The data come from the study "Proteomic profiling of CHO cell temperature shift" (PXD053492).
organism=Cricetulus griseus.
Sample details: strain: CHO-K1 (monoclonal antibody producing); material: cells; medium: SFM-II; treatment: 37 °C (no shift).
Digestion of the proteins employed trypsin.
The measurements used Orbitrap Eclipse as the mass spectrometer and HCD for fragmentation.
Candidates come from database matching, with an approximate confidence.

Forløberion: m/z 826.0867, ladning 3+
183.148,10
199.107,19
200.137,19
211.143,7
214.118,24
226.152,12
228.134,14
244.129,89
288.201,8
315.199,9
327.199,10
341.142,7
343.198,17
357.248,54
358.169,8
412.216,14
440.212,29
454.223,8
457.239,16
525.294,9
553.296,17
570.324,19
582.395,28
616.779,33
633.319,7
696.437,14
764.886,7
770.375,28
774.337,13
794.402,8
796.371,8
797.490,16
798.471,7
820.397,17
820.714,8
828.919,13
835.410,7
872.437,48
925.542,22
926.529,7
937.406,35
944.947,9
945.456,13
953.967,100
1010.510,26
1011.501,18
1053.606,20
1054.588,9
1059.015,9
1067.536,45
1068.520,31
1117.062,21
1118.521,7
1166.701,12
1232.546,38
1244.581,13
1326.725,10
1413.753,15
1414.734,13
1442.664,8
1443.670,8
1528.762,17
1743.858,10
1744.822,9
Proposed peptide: SGVVNIYSQDSC(cam)LQQTNPKPIK
Estimated confidence: confident
Runners-up: none close
Mods: carbamidomethylation on C12 | Theoretical neutral mass: 2475.2428 Da | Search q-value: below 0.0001 | Precursor neutral mass: 2475.238 Da | Order not shown by the fragments: S1-V3, P18-K19, P20-K22
Fragment ions: 183.148 -> internal PI-CO, 200.137 -> internal NI-CO, 211.143 -> internal PI, 214.118 -> internal VN, 226.152 -> internal PK, 228.134 -> internal NI, 244.129 -> b3, 327.199 -> internal VNI, 343.198 -> b4, 357.248 -> y3, 358.169 -> internal QQT, 440.212 -> b5-NH3, 457.239 -> b5, 553.296 -> b6-NH3, 570.324 -> b6, 582.395 -> y5, 696.437 -> y6, 764.886 -> y13++, 797.490 -> y7, 820.397 -> prec-NH3+++, 828.919 -> y14++, 872.437 -> y15++, 925.542 -> y8, 944.947 -> y16-H2O++, 945.456 -> y16-NH3++, 953.967 -> y16++, 1010.510 -> y17++, 1053.606 -> y9, 1059.015 -> y18-NH3++, 1067.536 -> y18++, 1117.062 -> y19++, 1166.701 -> y10, 1326.725 -> y11, 1413.753 -> y12, 1528.762 -> y13, 1743.858 -> y15